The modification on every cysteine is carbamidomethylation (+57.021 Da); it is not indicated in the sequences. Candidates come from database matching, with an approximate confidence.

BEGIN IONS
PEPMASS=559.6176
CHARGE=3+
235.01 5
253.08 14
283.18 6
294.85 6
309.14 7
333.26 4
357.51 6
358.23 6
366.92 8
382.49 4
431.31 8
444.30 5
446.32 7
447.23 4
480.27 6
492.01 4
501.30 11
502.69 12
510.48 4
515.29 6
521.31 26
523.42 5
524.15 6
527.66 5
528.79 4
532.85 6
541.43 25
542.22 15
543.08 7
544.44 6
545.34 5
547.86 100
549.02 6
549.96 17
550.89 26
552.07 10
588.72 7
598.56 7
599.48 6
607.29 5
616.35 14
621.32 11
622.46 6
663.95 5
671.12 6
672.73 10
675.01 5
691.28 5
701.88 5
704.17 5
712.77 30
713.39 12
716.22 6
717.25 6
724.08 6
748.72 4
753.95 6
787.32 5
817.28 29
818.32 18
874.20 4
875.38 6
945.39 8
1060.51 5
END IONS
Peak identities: {"b(2)-H2O": 235.01, "b(2)": 253.08, "y(2)": 333.26, "b(5)": 480.27, "b(10)-H2O++": 501.30, "y(14)+++": 521.31, "b(12)++": 616.35, "b(13)++": 672.73, "y(13)++": 712.77, "y(6)": 787.32, "y(8)": 945.39, "y(9)": 1060.51}
Putative peptide: DHGGIHDGTEIVLWK
Certainty: 0.99
Modified residues: none | Precursor error: -0.5 ppm | Backbone bonds with an ion: 8 of 14 | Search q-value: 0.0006 | Neutral mass: 1675.831 Da

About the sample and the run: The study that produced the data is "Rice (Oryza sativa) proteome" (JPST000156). In terms of species, the sample is from Oryza sativa. Conditions of this sample: material: undifferentiated cultured cells; extract: tryptic digest. Proteolytic enzyme: trypsin. Spectra were acquired on LTQ Orbitrap. Low-resolution MS/MS; allow 0.5 m/z on fragment masses.